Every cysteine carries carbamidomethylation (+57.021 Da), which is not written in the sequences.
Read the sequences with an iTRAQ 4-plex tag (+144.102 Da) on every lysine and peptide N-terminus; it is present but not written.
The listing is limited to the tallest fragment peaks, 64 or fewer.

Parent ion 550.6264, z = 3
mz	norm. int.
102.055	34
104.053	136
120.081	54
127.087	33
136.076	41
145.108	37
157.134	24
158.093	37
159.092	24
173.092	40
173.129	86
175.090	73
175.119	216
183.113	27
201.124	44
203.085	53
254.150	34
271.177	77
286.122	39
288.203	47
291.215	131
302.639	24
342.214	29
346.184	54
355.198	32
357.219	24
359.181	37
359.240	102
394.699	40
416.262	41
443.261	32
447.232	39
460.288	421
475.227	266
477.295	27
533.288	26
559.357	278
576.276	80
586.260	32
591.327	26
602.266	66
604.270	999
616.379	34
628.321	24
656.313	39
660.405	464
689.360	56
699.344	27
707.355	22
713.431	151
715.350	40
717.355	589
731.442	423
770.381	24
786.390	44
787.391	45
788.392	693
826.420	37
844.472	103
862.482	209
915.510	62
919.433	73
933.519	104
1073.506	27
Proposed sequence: SNEEIAMATVTALR [99%]
Molecular formula: C66[13C]3H120N19[15N]O24S; Theoretical neutral mass: 1648.8576 Da; Cleavages seen: 12 of 13
Peaks accounted for:
| m/z | ion |
|---|---|
| 102.055 | imm(E) |
| 104.053 | imm(M) |
| 145.108 | whole tag |
| 158.093 | y1-NH3 |
| 173.092 | AT internal |
| 173.129 | TV-CO internal |
| 175.090 | AM-CO internal |
| 175.119 | y1 |
| 183.113 | TV-H2O internal |
| 201.124 | TV internal |
| 203.085 | AM internal |
| 271.177 | y2-NH3 |
| 288.203 | y2 |
| 342.214 | y3-NH3 |
| 346.184 | b2 |
| 357.219 | y7-H2O 2+ |
| 359.240 | y3 |
| 443.261 | y4-NH3 |
| 447.232 | a3 |
| 460.288 | y4 |
| 475.227 | b3 |
| 559.357 | y5 |
| 576.276 | a4 |
| 586.260 | b4-H2O |
| 604.270 | b4 |
| 660.405 | y6 |
| 689.360 | a5 |
| 699.344 | b5-H2O |
| 713.431 | y7-H2O |
| 717.355 | b5 |
| 731.442 | y7 |
| 770.381 | b6-H2O |
| 788.392 | b6 |
| 844.472 | y8-H2O |
| 862.482 | y8 |
| 915.510 | y9-H2O |
| 919.433 | b7 |
| 933.519 | y9 |
| 1073.506 | b9-H2O |

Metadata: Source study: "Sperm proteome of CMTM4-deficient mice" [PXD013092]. Sample species: Mus musculus. Conditions of this sample: material: sperm; itraq mix: Cmtm4 knockout and wild type. Enzyme: trypsin. Instrument of acquisition: Q Exactive.